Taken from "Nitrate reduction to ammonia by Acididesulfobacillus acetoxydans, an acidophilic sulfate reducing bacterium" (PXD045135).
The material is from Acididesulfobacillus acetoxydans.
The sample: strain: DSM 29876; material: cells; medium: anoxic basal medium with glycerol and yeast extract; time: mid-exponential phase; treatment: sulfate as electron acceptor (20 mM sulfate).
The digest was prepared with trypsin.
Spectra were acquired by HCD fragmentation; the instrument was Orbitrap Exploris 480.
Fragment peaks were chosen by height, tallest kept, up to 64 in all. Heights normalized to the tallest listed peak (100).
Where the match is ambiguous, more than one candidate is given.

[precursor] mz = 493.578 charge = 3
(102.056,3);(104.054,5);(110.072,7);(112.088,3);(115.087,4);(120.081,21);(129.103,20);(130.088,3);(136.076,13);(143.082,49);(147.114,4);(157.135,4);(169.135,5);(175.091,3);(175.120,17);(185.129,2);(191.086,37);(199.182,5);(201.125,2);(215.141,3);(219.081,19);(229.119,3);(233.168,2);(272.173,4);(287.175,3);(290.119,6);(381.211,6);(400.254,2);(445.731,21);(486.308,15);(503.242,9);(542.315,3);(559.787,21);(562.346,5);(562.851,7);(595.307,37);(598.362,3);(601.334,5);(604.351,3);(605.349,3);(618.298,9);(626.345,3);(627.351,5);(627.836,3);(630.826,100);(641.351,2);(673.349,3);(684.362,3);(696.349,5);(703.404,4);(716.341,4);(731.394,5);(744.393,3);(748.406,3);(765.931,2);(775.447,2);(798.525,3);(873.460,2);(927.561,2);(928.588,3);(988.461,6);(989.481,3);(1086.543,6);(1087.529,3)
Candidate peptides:
1. SMAAIDEAMLRDR	almost certain, 99%
Chemical formula: C59H103N19O21S2 | Monoisotopic mass: 1477.7017 Da | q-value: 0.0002 | Protein's organism: Acididesulfobacillus acetoxydans | Measured neutral mass: 1477.712 Da
Labelled peaks:
  175.120 y1 +R
  381.211 y6^2
  445.731 y7^2 +E
  503.242 y8^2 +D
  559.787 y9^2 +I
  595.307 y10^2 +A
  630.826 y11^2 +A
  696.349 y12^2 +M
  219.081 b2 +SM
  290.119 b3 +A
  673.349 y5-NH3
  744.393 y6-NH3
  988.461 y8-NH3
  191.086 a2
  115.087 internal AA-CO
  143.082 internal AA
  157.135 internal AI-CO
  185.129 internal AI
  201.125 internal ID-CO
  229.119 internal ID
  102.056 Imm-E
  104.054 Imm-M
  112.088 Imm-R-NH3